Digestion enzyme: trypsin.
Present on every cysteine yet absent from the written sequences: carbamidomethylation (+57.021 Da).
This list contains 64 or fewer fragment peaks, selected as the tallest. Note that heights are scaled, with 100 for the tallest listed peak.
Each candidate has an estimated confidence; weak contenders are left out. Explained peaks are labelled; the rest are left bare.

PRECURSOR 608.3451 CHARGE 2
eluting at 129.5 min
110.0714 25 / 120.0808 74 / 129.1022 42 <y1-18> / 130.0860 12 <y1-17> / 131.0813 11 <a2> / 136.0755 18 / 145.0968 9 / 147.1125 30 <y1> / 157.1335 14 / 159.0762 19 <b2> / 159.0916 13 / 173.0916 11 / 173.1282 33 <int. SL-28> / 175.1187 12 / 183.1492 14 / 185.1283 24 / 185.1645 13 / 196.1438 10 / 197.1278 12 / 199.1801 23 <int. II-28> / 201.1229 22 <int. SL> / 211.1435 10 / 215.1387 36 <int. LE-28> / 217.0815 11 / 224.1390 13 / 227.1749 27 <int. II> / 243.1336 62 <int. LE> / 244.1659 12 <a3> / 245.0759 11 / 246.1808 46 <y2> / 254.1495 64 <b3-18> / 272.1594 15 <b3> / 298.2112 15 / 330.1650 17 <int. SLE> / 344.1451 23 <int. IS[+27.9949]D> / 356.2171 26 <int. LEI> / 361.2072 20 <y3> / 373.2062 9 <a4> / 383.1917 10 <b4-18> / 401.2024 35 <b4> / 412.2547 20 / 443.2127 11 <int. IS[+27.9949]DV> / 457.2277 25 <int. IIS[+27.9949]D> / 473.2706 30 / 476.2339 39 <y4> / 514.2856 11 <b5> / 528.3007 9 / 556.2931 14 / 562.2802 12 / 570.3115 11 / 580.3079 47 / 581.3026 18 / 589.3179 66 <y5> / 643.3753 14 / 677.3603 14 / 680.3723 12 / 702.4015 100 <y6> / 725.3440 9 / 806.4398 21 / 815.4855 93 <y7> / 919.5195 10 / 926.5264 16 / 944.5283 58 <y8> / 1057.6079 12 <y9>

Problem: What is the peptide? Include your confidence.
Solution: ASLEIIIS[+27.9949]DVK
Certainty: 90%

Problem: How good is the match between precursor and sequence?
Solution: From the calculated m/z, 608.3452, an error of -0.1 ppm follows.